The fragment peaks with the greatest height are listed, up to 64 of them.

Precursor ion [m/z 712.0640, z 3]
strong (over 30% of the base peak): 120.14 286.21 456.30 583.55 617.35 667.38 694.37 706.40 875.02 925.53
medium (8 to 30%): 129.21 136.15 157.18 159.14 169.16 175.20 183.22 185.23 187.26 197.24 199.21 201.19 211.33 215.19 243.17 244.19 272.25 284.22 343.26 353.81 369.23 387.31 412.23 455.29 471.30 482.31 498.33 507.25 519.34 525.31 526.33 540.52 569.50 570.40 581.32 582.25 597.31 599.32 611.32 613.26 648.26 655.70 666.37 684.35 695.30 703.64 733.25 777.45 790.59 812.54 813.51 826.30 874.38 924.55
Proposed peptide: ADVTPADKLWIFAHLLAPR, probability 0.99
Molecular formula: C101H156N26O25; Calculated monoisotopic mass: 2133.1735 Da; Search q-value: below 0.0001; Residues whose order the peaks leave open: A1-D2, K8-W10, A13-H14
Interpreted peaks: 120.14: imm(F) | 157.18: y1-H2O | 169.16: b2-H2O | 175.20: y1 | 187.26: b2 | 272.25: y2 | 286.21: b3 | 343.26: y3 | 369.23: b4-H2O | 387.31: b4 | 456.30: y4 or b9^2+ | 519.34: y9^2+ | 569.50: y5 | 570.40: y5 13C | 583.55: y15^3+ | 617.35: y16^3+ | 733.25: y12^2+ | 777.45: y7 | 790.59: y13^2+ | 826.30: y14^2+ | 924.55: y8

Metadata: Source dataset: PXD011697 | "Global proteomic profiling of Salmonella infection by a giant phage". Sample species: Salmonella phage SPN3US. The proteins had been digested by trypsin. The peptides were measured on Orbitrap Fusion Lumos. Fragment m/z values are accurate only to about 0.5.